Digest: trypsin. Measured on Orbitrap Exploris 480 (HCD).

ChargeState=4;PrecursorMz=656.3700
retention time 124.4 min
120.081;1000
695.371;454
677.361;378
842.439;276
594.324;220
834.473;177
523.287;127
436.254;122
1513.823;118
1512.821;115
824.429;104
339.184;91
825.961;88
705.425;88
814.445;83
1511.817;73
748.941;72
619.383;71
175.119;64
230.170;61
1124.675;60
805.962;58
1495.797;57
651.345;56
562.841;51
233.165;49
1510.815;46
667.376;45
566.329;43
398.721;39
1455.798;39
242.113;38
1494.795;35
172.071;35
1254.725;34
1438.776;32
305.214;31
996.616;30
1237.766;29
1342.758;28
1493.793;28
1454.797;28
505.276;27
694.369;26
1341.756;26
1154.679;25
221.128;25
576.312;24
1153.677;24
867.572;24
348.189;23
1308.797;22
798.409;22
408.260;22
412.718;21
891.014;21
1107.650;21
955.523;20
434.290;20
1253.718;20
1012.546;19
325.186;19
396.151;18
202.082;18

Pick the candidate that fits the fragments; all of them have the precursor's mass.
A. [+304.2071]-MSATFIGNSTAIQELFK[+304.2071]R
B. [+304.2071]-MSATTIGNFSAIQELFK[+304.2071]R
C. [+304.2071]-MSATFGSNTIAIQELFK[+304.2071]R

Option A.

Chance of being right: 99%
Fragment annotation: 175.12 is y1, 867.57 is y4, 434.29 is y4^2+, 996.62 is y5, 1124.68 is y6, 562.84 is y6^2+, 1237.77 is y7, 619.38 is y7^2+, 1308.80 is y8, 705.43 is y9^2+, 748.94 is y10^2+, 805.96 is y11^2+, 834.47 is y12^2+, 891.01 is y13^2+, 436.25 is b1, 523.29 is b2, 594.32 is b3, 695.37 is b4, 842.44 is b5, 955.52 is b6, 1012.55 is b7, 1107.65 is y6-NH3, 825.96 is y12-NH3^2+, 505.28 is b2-H2O, 576.31 is b3-H2O, 677.36 is b4-H2O, 824.43 is b5-H2O, 408.26 is a1, 566.33 is a3, 667.38 is a4, 814.45 is a5, 172.07 is GN internal, 202.08 is NS internal, 120.08 is imm. F, 305.21 is cleaved tag